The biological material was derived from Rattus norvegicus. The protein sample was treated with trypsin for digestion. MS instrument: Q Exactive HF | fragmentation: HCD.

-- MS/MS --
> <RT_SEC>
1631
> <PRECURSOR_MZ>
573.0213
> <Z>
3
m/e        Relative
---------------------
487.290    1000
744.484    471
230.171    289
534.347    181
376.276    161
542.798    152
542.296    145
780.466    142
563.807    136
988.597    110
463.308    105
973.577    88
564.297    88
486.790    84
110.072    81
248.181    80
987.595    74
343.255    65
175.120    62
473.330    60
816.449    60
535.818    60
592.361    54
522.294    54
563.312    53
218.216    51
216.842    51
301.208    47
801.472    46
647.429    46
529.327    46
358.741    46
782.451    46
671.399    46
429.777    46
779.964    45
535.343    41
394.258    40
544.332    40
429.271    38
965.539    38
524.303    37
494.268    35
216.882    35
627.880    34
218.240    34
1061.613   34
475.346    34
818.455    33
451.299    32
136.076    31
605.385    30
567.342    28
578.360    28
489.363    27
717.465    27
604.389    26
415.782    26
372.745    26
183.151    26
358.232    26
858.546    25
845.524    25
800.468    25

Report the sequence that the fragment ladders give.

The 3+ precursor at m/z 573.0213 corresponds to a neutral mass of 1716.042 Da.

y series (read from the C-terminus; start 19.018, water plus a proton):
y1 376.276: +357.258 = K(+229.16)
y2 463.308: +87.032 = S
y3 534.347: +71.039 = A
y4 647.429: +113.082 = L/I
y5 744.484: +97.055 = P
The gap from the last y ion to the whole peptide (MH+) is 972.57, which corresponds to residues left unassigned

b ladder (N-terminus first), start = proton (1.007):
b? 858.546: +857.539 = residues left unassigned
b? 973.577: +115.031 = D

Sequence with mass gaps: <857.539>DPLASK[+229.1629]. Any L could be I.

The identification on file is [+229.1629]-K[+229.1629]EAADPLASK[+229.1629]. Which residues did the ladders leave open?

- [+229.1629]-K[+229.1629]EAA: calculated 857.538, observed 857.539
Whole peptide: calculated 1716.039 Da, measured 1716.042.

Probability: 99%
Ions assigned:
230.171	intact tag
358.741	b2++
372.745	y5++
376.276	y1+
394.258	b3++
429.777	b4++
463.308	y2+
487.290	b5++
534.347	y3+
535.818	b6++
567.342	precursor-NH3+++
592.361	b7++
627.880	b8++
647.429	y4+
671.399	b9++
744.484	y5+
858.546	b4+
973.577	b5+